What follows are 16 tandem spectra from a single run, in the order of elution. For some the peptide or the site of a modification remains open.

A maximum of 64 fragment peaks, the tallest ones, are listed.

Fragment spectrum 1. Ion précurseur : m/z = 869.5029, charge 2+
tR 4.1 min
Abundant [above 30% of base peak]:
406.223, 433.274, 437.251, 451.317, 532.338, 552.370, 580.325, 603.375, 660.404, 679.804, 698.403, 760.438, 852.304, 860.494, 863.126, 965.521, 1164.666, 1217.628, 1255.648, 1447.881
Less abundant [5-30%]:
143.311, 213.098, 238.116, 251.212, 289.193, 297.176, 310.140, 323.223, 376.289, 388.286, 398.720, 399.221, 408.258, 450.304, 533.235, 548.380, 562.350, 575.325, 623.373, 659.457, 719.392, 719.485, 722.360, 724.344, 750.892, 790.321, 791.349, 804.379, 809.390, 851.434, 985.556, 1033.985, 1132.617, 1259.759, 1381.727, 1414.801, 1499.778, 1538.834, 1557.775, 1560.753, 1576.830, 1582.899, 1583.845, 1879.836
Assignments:
ion	m/z
y1	451.317
y2	552.370
y6	965.521
b1	433.274
b2	532.338
b3	603.375
b4	660.404
b7	985.556
y5-NH3	851.434
prec-H2O++	860.494
Candidate: (tmtpro)-QVAGLPN(deam)NSTK(tmtpro)
Confidence in the match: fairly high, 95%

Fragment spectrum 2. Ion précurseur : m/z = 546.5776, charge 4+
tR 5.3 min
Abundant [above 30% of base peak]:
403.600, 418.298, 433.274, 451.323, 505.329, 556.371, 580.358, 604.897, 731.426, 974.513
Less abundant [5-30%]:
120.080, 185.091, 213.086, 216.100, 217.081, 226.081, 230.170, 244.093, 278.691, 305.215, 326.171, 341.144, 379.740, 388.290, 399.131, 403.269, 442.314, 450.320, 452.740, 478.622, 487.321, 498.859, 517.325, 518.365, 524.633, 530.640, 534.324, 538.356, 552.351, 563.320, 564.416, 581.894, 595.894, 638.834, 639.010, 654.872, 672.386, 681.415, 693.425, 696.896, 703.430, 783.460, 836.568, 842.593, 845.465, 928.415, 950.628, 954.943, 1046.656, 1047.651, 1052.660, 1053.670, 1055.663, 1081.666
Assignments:
ion	m/z
y1	451.323
y2++	442.314
y3++	498.859
y4++	556.371
y5++	604.897
y5+++	403.600
b1	418.298
b2	505.329
b4	731.426
b5	845.465
b6	974.513
y5-H2O++	595.894
b2-H2O	487.321
a4	703.430
int(SP)	185.091
int(PD)	213.086
int(EN-CO)	216.100
int(EN-H2O)	226.081
int(EN)	244.093
int(PDL)	326.171
int(PEN)	341.144
intact tag	305.215
Candidate: (tmtpro)-LSPENEPDLK(tmtpro)K(tmtpro) selected as M+1
Confidence in the match: high, 99%

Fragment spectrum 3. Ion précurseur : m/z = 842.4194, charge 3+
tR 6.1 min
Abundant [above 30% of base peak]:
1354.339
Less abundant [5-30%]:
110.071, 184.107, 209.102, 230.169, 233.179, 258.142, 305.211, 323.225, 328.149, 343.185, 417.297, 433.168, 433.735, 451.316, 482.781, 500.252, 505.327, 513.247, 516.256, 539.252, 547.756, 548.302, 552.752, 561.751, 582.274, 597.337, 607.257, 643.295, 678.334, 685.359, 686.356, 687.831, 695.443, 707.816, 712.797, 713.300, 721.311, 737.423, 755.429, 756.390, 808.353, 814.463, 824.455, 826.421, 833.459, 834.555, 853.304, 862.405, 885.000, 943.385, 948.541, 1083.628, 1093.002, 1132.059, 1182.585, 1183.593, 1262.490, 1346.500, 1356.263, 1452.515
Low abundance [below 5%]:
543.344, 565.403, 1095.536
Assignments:
ion	m/z
y1	451.316
y3	695.443
y7	1083.628
b2	548.302
b3	685.359
b3++	343.185
b4	756.390
b7++	607.257
b9++	721.311
b9-NH3++	712.797
imm(H)	110.071
intact tag	305.211
b3 iso1	686.356
b9-NH3++ iso1	713.300
Candidate: (tmtpro)-QDHAHC(cam)C(cam)VEMGLSMIK(tmtpro) selected as M+1
Confidence in the match: medium, 70%

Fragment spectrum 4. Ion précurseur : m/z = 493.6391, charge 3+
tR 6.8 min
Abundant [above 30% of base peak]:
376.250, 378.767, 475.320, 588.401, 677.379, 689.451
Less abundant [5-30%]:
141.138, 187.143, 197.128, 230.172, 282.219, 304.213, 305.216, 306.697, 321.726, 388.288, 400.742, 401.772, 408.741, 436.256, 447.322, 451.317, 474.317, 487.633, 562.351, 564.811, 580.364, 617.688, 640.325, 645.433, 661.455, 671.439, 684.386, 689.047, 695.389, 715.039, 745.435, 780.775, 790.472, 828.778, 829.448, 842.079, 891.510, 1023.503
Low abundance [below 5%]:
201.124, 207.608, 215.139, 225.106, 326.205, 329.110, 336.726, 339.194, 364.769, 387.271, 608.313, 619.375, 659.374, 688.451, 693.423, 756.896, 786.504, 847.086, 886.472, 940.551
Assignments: -
Candidate: no reliable match

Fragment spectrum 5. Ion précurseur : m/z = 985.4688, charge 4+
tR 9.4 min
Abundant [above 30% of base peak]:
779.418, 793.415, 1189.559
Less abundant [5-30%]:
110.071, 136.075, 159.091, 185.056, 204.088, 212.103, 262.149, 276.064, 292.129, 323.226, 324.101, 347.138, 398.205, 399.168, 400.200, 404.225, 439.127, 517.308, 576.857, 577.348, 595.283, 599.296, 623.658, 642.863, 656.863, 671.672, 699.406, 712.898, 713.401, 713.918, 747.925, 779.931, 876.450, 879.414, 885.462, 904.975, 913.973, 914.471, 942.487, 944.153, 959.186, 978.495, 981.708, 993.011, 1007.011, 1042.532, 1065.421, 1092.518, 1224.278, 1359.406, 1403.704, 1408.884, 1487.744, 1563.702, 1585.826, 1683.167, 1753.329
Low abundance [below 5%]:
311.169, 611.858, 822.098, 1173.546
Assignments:
ion	m/z
y2	262.149
y4	404.225
y5	517.308
y8	879.414
y10	1092.518
y11	1189.559
y11++	595.283
y14	1563.702
b5++	576.857
b6++	656.863
b7++	713.401
b8	1585.826
b8++	793.415
b10++	885.462
b11++	913.973
b12++	1007.011
b13++	1042.532
b10-H2O++	876.450
b11-H2O++	904.975
int(PN)	212.103
int(C(cam)D)	276.064
int(GAY)	292.129
int(VPN)	311.169
int(YC(cam))	324.101
int(VSC(cam))	347.138
int(PNVS)	398.205
int(YC(cam)D)	439.127
imm(Y)	136.075
imm(W)	159.091
b11++ iso1	914.471
Candidate: (tmtpro)-K(tmtpro)AESQC(cam)LC(cam)PSGWAGAYC(cam)DVPNVSC(cam)DIAASR selected as M+1
Confidence in the match: high, 99%

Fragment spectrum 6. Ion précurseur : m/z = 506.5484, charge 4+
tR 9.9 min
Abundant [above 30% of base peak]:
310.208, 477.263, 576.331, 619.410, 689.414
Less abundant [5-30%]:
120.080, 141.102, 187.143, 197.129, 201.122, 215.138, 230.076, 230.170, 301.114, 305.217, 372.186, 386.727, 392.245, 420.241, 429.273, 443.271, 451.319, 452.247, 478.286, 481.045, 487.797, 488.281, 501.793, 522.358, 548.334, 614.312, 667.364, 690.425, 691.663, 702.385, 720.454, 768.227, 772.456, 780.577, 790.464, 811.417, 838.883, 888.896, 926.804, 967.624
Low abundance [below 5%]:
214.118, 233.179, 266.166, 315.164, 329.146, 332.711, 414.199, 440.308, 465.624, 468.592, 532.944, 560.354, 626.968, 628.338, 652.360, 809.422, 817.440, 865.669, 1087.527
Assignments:
ion	m/z
y1	451.319
y2	522.358
y3	619.410
y3++	310.208
y4	720.454
b1	420.241
b2	477.263
b3	576.331
b4	689.414
b5	790.464
b5-H2O	772.456
a1	392.245
a3	548.334
prec-H2O++++	501.793
int(LT-CO)	187.143
int(LT-H2O)	197.129
int(VT)	201.122
int(NV)	214.118
int(LT)	215.138
int(N(deam)N)	230.076
int(AN(deam)N)	301.114
int(NVT)	315.164
int(N(deam)NV)	329.146
int(LAN(deam)N)	414.199
Candidate: (tmtpro)-DGVLTLAN(deam)NVTPAK(tmtpro) selected as M+1
Confidence in the match: low, 45%
Next best: (tmtpro)-DGVLTLANN(deam)VTPAK(tmtpro) selected as M+1 (low, 45%)

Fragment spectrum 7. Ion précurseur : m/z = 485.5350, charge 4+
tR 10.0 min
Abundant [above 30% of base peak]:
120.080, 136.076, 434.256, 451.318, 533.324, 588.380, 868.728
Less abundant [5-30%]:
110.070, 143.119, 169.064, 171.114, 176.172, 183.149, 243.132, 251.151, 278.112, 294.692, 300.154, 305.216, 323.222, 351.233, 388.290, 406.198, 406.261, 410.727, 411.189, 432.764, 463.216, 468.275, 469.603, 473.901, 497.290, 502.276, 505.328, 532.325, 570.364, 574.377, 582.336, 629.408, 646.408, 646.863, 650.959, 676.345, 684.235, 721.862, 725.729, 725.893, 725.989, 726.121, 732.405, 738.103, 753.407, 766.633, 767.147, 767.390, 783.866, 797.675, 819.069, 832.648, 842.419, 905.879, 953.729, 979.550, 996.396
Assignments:
ion	m/z
y1	451.318
y2	588.380
y2++	294.692
y3++	351.233
y4++	432.764
y5++	497.290
y7++	582.336
y8++	646.863
b1	434.256
b2	533.324
b3	646.408
y2-H2O	570.364
a1	406.261
a2	505.328
int(LE)	243.132
int(LH)	251.151
int(LEG)	300.154
int(LEY)	406.198
int(GLEY)	463.216
imm(H)	110.070
imm(Y)	136.076
Candidate: (tmtpro)-EVLEGLEYLHK(tmtpro) selected as M+1
Confidence in the match: high, 99%

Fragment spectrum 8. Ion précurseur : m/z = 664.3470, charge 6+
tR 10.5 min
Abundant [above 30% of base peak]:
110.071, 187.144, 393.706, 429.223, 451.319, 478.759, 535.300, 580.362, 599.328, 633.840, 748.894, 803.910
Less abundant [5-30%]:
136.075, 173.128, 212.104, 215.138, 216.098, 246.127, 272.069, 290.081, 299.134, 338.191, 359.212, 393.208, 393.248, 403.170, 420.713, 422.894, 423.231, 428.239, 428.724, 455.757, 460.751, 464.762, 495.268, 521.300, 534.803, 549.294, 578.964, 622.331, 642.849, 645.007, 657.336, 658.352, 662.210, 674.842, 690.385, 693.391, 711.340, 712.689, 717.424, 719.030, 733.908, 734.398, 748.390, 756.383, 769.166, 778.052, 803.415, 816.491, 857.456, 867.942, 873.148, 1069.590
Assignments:
ion	m/z
y1	451.319
y2	580.362
y3	717.424
y3++	359.212
y4	816.491
y11++	748.390
y14+++	622.331
y17+++	756.383
b3	658.352
b4++	393.706
b5	857.456
b5++	429.223
b6++	478.759
b7	1069.590
b7++	535.300
b8++	599.328
b9++	642.849
y12-H2O++	803.415
y12-NH3++	803.910
y13-NH3++	867.942
b5-NH3++	420.713
b9-H2O++	633.840
b10-H2O++	690.385
b11-H2O++	733.908
b11-NH3++	734.398
int(TI-CO)	187.144
int(TI)	215.138
int(QS)	216.098
int(EC(cam)-H2O)	272.069
int(EC(cam))	290.081
imm(H)	110.071
y11++ iso1	748.894
Candidate: (tmtpro)-SEHQAVLQSLSQTIEC(cam)LQQGGHEEGLVHEK(tmtpro) selected as M+1
Confidence in the match: fairly high, 90%

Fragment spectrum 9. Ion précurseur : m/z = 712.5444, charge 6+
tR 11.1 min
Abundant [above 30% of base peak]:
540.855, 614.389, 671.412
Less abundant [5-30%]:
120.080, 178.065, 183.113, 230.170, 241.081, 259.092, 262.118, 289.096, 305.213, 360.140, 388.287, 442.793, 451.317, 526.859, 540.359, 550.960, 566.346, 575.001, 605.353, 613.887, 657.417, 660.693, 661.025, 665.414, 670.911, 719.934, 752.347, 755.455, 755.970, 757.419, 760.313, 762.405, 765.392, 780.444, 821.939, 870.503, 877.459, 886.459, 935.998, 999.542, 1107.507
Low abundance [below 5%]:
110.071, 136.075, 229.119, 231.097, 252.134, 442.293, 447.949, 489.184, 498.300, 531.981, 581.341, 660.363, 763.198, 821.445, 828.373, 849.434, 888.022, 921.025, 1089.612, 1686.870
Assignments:
ion	m/z
y1	451.317
y2	566.346
y3	665.414
y4	780.444
y8++	757.419
y9++	821.939
y10++	886.459
y11++	935.998
b2++	442.793
b4++	540.855
b5++	614.389
b6++	671.412
b7++	719.934
b8++	755.455
b10++	870.503
b12++	999.542
y10-H2O++	877.459
int(VE)	229.119
int(TE)	231.097
int(EE-H2O)	241.081
int(EE)	259.092
int(FN)	262.118
int(C(cam)Q)	289.096
int(TEE)	360.140
int(TEEE)	489.184
int(GDK(tmtpro))	605.353
imm(F)	120.080
intact tag	305.213
Candidate: (tmtpro)-K(tmtpro)FPVFNPATEEELC(cam)QVEEGDK(tmtpro)EDVDK(tmtpro) selected as M+1
Confidence in the match: high, 98%

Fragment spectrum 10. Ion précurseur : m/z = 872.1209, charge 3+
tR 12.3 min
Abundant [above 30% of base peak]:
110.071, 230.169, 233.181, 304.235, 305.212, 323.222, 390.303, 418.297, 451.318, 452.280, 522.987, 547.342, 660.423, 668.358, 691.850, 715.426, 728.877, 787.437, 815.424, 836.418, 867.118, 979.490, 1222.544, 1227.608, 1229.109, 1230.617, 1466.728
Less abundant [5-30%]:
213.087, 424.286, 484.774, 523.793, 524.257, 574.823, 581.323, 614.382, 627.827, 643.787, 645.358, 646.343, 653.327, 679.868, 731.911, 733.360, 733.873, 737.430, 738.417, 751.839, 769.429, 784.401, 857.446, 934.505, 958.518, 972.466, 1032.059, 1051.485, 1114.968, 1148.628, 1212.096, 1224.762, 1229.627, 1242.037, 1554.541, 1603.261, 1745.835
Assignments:
ion	m/z
y1	451.318
y2	614.382
y3	715.426
y10	1466.728
y10++	733.873
y11++	784.401
b1	418.297
b2	547.342
b3	660.423
b5	934.505
b7	1148.628
a1	390.303
intact tag	305.212
Candidate: (tmtpro)-LEIC(cam)NLTPDTLTSDTYK(tmtpro) and a sodium ion in place of a proton (+21.982 Da), position not fixed by the fragments
Confidence in the match: fairly high, 90%

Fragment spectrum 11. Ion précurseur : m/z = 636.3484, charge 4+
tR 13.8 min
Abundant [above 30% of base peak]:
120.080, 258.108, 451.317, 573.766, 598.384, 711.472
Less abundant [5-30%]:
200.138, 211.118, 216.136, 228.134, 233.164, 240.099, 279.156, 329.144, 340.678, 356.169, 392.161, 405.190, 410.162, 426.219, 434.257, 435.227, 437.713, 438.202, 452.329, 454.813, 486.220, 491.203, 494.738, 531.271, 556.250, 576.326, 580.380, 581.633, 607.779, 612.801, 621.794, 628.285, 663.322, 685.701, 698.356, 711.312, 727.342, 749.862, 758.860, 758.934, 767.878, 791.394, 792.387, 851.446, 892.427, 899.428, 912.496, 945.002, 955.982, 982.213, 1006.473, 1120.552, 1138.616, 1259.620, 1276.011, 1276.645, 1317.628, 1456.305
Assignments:
ion	m/z
y1	451.317
y2	598.384
y3	711.472
b1	434.257
b3	663.322
b4	791.394
b5	892.427
b6	1006.473
y2-H2O	580.380
b2-H2O	531.271
int(QEA)	329.144
imm(F)	120.080
Candidate: (tmtpro)-EDNQTNRLQEALN(deam)LFK(tmtpro)
Confidence in the match: low, 50%
Next best: (tmtpro)-EDNQTN(deam)RLQEALNLFK(tmtpro) (very low, 25%); (tmtpro)-EDNQTNRLQ(deam)EALNLFK(tmtpro) (very low, 15%)

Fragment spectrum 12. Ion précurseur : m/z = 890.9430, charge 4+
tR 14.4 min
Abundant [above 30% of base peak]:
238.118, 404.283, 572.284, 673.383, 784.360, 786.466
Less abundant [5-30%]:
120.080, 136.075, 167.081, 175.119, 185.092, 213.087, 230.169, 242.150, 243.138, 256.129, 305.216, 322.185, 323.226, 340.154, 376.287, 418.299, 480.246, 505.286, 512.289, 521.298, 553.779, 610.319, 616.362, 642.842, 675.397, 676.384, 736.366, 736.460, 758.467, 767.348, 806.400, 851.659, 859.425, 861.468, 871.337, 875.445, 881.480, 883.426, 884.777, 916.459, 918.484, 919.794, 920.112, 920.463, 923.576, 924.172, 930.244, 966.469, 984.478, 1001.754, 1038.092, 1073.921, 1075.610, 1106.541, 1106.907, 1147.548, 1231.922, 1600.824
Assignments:
ion	m/z
y1	175.119
y2	322.185
y4	572.284
y6	784.360
y7	883.426
y8	984.478
y9	1147.548
b1	404.283
b3	616.362
b4	673.383
b5	786.466
y8-H2O	966.469
a1	376.287
int(PS-H2O)	167.081
int(PS)	185.092
int(PD)	213.087
int(PSA-H2O)	238.118
int(QL)	242.150
int(PSA)	256.129
int(PDGLP)	480.246
imm(F)	120.080
imm(Y)	136.075
intact tag	305.216
Candidate: (tmtpro)-VPDGLPSALEQLYMEHNNVYTVPDSYFR selected as M+2
Confidence in the match: fairly high, 85%

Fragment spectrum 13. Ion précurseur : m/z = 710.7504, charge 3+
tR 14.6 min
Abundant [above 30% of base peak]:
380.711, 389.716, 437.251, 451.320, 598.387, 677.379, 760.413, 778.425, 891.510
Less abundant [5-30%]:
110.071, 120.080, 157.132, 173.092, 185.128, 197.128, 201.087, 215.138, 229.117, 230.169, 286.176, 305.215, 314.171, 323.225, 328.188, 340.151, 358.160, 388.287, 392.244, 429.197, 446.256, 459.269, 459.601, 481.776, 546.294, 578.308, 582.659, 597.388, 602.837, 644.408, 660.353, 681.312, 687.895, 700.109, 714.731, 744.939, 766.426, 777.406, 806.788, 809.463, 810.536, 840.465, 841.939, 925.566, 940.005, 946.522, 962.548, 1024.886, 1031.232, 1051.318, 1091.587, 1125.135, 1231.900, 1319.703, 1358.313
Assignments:
ion	m/z
y1	451.320
y2	598.387
y4	810.536
y5	925.566
b1	392.244
b3	578.308
b4	677.379
b5	778.425
b6	891.510
b7	962.548
b8	1091.587
b10	1319.703
b5-H2O	760.413
int(LA-CO)	157.132
int(AE-CO)	173.092
int(LA)	185.128
int(TL-H2O)	197.128
int(AE)	201.087
int(TL)	215.138
int(EV)	229.117
int(TLA)	286.176
int(LAE)	314.171
int(IDV)	328.188
int(EID-H2O)	340.151
int(EID)	358.160
int(AEID)	429.197
imm(F)	120.080
intact tag	305.215
Candidate: (tmtpro)-SGEVTLAEIDVIFK(tmtpro) selected as M+1
Confidence in the match: high, 99%

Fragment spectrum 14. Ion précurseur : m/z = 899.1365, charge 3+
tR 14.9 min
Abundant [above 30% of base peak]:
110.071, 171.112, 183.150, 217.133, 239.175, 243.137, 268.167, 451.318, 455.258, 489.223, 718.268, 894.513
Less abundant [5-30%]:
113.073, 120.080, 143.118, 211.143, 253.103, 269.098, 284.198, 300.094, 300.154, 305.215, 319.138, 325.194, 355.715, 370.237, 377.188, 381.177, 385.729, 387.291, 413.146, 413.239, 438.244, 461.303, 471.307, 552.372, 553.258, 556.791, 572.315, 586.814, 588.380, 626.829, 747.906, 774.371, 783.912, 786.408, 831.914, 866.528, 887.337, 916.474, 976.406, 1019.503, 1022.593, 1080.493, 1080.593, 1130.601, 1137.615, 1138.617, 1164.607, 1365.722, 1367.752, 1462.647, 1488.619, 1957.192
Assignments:
ion	m/z
y1	451.318
y2	588.380
y5++	455.258
y6	1022.593
y7	1137.615
y8++	626.829
y9	1365.722
b2	171.112
b3	284.198
b4	413.239
y10-H2O++	747.906
a2	143.118
int(PLG)	268.167
int(GLE)	300.154
imm(H)	110.071
imm(F)	120.080
intact tag	305.215
Candidate: GLLEPLGLEC(cam)TFIDDISAYHK(tmtpro)
Confidence in the match: high, 99%

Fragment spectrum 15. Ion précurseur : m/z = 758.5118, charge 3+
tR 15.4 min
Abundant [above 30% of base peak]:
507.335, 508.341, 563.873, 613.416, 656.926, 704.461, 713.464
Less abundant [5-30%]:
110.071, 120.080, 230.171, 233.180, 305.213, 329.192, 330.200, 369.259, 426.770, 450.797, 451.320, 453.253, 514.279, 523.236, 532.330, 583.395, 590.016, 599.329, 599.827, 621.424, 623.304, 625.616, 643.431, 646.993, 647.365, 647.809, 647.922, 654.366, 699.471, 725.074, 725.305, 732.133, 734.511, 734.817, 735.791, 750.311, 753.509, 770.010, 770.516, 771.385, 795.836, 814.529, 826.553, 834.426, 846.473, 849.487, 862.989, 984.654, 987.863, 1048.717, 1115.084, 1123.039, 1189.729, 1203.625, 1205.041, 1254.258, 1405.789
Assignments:
ion	m/z
y1	451.320
y2	508.341
y3	621.424
y4	734.511
b1++	369.259
b2++	450.797
b3++	507.335
b4++	563.873
b5++	613.416
b6++	656.926
b7++	713.464
b8++	770.010
b9++	826.553
b6-H2O++	647.922
b7-H2O++	704.461
intact tag	305.213
b8++ iso1	770.516
Candidate: (tmtpro)-K(tmtpro)YILVSLILLGK(tmtpro) selected as M+1
Confidence in the match: high, 99%

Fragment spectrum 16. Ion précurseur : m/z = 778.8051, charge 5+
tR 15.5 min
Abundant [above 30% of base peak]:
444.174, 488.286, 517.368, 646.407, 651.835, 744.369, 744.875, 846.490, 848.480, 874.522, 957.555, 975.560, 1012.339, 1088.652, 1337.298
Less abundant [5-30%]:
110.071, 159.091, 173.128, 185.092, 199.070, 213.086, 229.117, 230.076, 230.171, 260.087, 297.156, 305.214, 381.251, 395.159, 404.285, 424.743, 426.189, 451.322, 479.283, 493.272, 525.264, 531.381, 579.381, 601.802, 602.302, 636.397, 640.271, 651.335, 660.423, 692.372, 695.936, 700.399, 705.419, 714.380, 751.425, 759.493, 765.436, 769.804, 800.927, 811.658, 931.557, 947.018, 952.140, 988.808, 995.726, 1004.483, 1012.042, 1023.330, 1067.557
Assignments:
ion	m/z
y1	451.322
y2	579.381
y3	636.397
y4	751.425
y5	848.480
y5++	424.743
y6++	493.272
y8++	601.802
y9++	651.335
y10++	744.369
y11++	800.927
b1	404.285
b2	517.368
b3	646.407
b4	759.493
b5	874.522
b6	975.560
b7	1088.652
b6-H2O	957.555
int(PS)	185.092
int(DP)	213.086
int(LD)	229.117
int(DN)	230.076
int(SGD)	260.087
int(PSSGD)	444.174
imm(H)	110.071
imm(W)	159.091
intact tag	305.214
y8++ iso1	602.302
y9++ iso1	651.835
y10++ iso1	744.875
Candidate: (tmtpro)-VLELDTLVDNLSIDPSSGDIWVGC(cam)HPN(deam)GQK(tmtpro) selected as M+2
Confidence in the match: fairly high, 90%

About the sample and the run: Source organism: Homo sapiens. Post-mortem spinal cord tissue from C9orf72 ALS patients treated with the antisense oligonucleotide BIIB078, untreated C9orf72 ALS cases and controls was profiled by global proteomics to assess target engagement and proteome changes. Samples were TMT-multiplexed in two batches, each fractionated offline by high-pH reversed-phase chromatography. Recorded for this sample: run type: fraction series; material: spinal cord tissue; extract: high-pH reversed-phase peptide fraction; fraction: 86. enzyme=trypsin. Recorded with HCD fragmentation (instrument: Orbitrap Astral).